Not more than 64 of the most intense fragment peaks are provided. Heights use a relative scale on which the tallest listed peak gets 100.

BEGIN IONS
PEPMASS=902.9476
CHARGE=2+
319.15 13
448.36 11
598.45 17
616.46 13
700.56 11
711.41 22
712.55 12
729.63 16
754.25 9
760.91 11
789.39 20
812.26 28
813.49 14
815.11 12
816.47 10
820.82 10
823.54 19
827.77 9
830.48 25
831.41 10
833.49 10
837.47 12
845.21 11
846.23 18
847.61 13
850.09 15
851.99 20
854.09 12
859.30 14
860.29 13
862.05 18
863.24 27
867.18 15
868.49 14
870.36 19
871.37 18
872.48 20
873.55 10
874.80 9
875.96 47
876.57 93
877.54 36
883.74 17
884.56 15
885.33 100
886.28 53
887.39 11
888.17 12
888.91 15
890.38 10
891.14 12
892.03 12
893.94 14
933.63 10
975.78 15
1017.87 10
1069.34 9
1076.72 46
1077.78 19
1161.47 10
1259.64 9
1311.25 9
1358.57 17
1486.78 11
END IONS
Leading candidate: (cam)-DIQDSLTVSNEVQTAK
How sure: favoured, 65%
Competing matches: anything else [outside chance, 35%]
Neutral mass: 1803.881 Da
Interpreted peaks: 876.57 y8, 1076.72 y10, 877.54 y8 iso1, 830.48 b7, 711.41 b6-H2O, 789.39 y7, 1077.78 y10 iso1, 598.45 b5-H2O, 1358.57 b12, 729.63 b6, 975.78 y9, 893.94 precursor-H2O++, 616.46 b5, 319.15 y3, 1486.78 b13, 831.41 b7 iso1, 1259.64 b11

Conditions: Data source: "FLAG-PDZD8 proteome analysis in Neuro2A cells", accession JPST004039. The sample was taken from Mus musculus. Recorded for this sample: strain: Neuro2A; material: cells; extract: anti-FLAG immunoprecipitate. The protease here was trypsin. Instrument | LTQ Orbitrap. Fragments were measured at unit resolution, so match them within 0.5 m/z.